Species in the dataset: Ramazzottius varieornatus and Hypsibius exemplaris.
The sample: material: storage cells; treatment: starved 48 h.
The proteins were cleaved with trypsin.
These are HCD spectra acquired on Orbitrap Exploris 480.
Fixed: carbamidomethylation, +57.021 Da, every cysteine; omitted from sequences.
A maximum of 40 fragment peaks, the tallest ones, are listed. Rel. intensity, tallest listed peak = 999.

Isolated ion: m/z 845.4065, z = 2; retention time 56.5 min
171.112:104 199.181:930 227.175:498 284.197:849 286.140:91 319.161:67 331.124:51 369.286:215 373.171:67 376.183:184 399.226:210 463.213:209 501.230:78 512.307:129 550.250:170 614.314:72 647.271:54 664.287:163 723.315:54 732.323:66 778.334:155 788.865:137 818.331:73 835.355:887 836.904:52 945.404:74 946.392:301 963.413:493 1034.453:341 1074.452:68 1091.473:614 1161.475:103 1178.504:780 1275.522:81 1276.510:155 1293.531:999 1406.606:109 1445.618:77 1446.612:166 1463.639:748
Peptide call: ILGLDSGAQGNNSSGGDK (99%)
Modifications: none; Chemical formula: C67H112N22O29; Monoisotopic mass: 1688.7966 Da; Precursor error: +1.1 ppm; Intensity explained: 96%; Protein: Hemerythrin-like domain-containing protein (RvY_17842-1, A0A1D1W3T7); Residues: 234-251; Protein's organism: Ramazzottius varieornatus; Residues whose order the peaks leave open: G16-K18
What each peak is: 1293.531 [y14+], 199.181 [a2+], 835.355 [y9+], 284.197 [b3+], 1178.504 [y13+], 1463.639 [y16+], 1091.473 [y12+], 227.175 [b2+], 963.413 [y10+], 1034.453 [y11+], 946.392 [y10-NH3+], 399.226 [internal LGLD], 463.213 [y5+], 376.183 [y4+], 550.250 [y6+], 1446.612 [y16-NH3+], 664.287 [y7+], 1276.510 [y14-NH3+], 778.334 [y8+], 788.865 [y17++], 512.307 [b5+], 1406.606 [y15+], 171.112 [internal LG], 1161.475 [y13-NH3+], 286.140 [internal GLD], 1275.522 [y14-H2O+], 1445.618 [y16-H2O+], 945.404 [y10-H2O+], 818.331 [y9-NH3+], 1074.452 [y12-NH3+], 373.171 [internal GLDS], 319.161 [y3+], 732.323 [y16++], 723.315 [y16-H2O++], 647.271 [y14++], 331.124 [internal DSGA]